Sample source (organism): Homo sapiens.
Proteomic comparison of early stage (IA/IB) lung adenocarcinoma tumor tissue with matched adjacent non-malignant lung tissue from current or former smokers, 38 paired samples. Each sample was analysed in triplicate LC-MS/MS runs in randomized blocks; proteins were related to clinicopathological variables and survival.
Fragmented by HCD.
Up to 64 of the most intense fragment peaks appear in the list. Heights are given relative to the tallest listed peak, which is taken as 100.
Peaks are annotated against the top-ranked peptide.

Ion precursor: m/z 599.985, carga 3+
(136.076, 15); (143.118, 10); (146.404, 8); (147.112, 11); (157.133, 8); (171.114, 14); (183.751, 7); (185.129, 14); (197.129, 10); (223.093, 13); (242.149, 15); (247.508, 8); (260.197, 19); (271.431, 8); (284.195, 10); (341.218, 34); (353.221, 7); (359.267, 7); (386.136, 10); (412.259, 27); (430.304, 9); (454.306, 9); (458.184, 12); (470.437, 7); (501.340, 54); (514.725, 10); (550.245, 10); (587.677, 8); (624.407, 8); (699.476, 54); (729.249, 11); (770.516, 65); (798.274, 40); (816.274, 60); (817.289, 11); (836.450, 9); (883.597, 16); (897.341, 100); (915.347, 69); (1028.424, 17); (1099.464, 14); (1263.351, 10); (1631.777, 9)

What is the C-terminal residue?
The residue is lysine (K).

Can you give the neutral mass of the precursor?
In daltons, 1796.933, from (m/z − 1.00728) × 3.

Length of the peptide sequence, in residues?
Residue count: 17.

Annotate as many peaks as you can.
- 147.112: y1 +K
- 260.197: y2 +L
- 359.267: y3 +V
- 430.304: y4 +A
- 501.340: y5 +A
- 699.476: y7 +VV
- 770.516: y8 +A
- 883.597: y9 +L
- 729.249: b6
- 816.274: b7 +S
- 915.347: b8 +V
- 458.184: b8++
- 1028.424: b9 +L
- 514.725: b9++
- 1099.464: b10 +A
- 550.245: b10++
- 798.274: b7-H2O
- 897.341: b8-H2O
- 143.118: int(AV-CO)
- 157.133: int(LA-CO)
- 171.114: int(AV)
- 185.129: int(LA)
- 242.149: int(VAA)
- 284.195: int(VLA)
- 341.218: int(AVVA)

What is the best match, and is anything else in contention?
* M[Oxidation]DHEAESVLAVVAAVLK (0.99)

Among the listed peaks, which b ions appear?
b6, b7, b8, b9 and b10.

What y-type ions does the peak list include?
y1, y2, y3, y4, y5, y7, y8 and y9.

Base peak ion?
m/z 897.341 is b8-H2O: the first 8 residues (MDHEAESV), charge 1+ after loss of water.